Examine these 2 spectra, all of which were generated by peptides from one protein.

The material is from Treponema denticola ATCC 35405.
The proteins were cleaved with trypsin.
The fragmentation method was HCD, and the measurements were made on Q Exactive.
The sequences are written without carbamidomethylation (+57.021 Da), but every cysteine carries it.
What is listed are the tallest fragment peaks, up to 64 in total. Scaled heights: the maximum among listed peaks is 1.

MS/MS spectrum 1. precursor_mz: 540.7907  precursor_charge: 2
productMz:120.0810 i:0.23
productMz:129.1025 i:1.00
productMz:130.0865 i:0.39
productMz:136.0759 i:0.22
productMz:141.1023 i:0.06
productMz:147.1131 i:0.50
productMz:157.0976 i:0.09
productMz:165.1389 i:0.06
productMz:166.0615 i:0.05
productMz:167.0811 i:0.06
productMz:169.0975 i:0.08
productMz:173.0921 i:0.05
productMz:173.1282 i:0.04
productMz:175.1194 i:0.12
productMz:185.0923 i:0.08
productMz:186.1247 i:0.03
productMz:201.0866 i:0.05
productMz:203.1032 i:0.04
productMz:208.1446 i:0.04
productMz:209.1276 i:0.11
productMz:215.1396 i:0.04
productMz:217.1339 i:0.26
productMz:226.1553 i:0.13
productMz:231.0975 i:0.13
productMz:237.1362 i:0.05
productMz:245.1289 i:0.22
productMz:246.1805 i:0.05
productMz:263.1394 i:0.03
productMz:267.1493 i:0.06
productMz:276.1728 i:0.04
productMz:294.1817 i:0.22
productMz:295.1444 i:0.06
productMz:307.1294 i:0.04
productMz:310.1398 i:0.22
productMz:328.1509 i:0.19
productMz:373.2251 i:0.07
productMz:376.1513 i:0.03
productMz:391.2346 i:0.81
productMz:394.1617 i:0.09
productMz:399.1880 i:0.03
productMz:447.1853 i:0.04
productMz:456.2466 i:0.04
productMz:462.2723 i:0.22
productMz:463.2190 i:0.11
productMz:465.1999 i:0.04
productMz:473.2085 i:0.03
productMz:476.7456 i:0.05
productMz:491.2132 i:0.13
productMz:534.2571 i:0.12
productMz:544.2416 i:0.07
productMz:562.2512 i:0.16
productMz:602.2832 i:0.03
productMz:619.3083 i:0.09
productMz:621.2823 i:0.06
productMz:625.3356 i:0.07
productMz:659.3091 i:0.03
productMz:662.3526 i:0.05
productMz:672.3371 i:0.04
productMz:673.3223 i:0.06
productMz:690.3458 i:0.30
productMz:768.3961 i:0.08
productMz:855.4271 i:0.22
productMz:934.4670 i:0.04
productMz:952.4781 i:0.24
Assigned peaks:
- 147.1131: y1 +K
- 294.1817: y2 +F
- 391.2346: y3 +P
- 462.2723: y4 +A
- 625.3356: y5 +Y
- 768.3961: y6 +E[+14.0157]
- 855.4271: y7 +S
- 952.4781: y8 +P
- 476.7456: y8^2
- 226.1553: b2 +KP
- 456.2466: b4 +SE[+14.0157]
- 619.3083: b5 +Y
- 690.3458: b6 +A
- 934.4670: b8 +PF
- 129.1025: y1-H2O
- 130.0865: y1-NH3
- 276.1728: y2-H2O
- 373.2251: y3-H2O
- 208.1446: b2-H2O
- 209.1276: b2-NH3
- 602.2832: b5-NH3
- 672.3371: b6-H2O
- 673.3223: b6-NH3
- 662.3526: a6
- 141.1023: int AP-CO
- 157.0976: int PS-CO
- 167.0811: int PS-H2O
- 169.0975: int AP
- 185.0923: int PS
- 203.1032: int SE[+14.0157]-CO
- 217.1339: int PF-CO
- 231.0975: int SE[+14.0157]
- 245.1289: int PF
- 307.1294: int E[+14.0157]Y
- 310.1398: int PSE[+14.0157]-H2O
- 328.1509: int PSE[+14.0157]
- 376.1513: int SE[+14.0157]Y-H2O
- 394.1617: int SE[+14.0157]Y
- 465.1999: int SE[+14.0157]YA
- 491.2132: int PSE[+14.0157]Y
- 562.2512: int PSE[+14.0157]YA
- 659.3091: int PSE[+14.0157]YAP
- 120.0810: Imm-F
- 136.0759: Imm-Y
Shortlist:
* KPSE[+14.0157]YAPFK, fairly high, 90%

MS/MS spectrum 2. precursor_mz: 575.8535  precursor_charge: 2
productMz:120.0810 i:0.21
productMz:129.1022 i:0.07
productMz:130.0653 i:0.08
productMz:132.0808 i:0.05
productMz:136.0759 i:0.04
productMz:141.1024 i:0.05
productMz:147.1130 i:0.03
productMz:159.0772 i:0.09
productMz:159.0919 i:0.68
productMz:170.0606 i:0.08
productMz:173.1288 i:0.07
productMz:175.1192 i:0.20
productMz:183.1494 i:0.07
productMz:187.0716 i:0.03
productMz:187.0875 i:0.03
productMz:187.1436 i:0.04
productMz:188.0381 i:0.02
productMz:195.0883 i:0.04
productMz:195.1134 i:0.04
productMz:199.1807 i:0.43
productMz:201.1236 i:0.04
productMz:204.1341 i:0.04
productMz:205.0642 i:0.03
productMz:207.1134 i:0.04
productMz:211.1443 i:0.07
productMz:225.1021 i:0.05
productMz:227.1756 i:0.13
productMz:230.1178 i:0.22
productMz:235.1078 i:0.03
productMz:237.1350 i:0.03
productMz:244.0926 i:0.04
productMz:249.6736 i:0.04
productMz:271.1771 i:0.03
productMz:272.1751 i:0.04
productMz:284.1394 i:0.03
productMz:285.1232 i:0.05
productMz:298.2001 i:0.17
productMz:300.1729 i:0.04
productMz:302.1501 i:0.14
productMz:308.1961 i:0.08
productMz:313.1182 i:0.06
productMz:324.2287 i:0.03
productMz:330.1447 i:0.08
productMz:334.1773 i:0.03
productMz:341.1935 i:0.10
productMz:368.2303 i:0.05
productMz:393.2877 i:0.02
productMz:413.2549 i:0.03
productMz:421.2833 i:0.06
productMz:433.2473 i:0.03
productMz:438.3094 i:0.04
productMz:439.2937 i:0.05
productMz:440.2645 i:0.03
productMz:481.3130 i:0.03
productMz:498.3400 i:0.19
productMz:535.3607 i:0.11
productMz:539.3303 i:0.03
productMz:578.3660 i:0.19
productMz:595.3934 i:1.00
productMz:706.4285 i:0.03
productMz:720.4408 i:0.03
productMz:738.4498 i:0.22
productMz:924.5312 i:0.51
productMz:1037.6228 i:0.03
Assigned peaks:
- 175.1192: y1 +R
- 498.3400: y4 +PIL
- 249.6736: y4^2
- 595.3934: y5 +P
- 298.2001: y5^2
- 738.4498: y6 +E[+14.0157]
- 924.5312: y7 +W
- 1037.6228: y8 +I
- 227.1756: b2 +II
- 413.2549: b3 +W
- 271.1771: y2-NH3
- 481.3130: y4-NH3
- 578.3660: y5-NH3
- 720.4408: y6-H2O
- 199.1807: a2
- 183.1494: int PI-CO
- 195.1134: int PP
- 211.1443: int PI
- 272.1751: int IW-CO
- 300.1729: int IW
- 302.1501: int WE[+14.0157]-CO
- 308.1961: int PPI
- 324.2287: int PIL
- 330.1447: int WE[+14.0157]
- 421.2833: int PPIL
- 159.0919: Imm-W
Shortlist:
* IIWE[+14.0157]PPILR, fairly high, 90%

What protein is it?
Tryptophanase (tnaA, Q73R41).

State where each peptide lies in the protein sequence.
KPSEYAPFK (148-156), IIWEPPILR (441-449).

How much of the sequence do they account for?
covered=18; length=459 residues; coverage=4%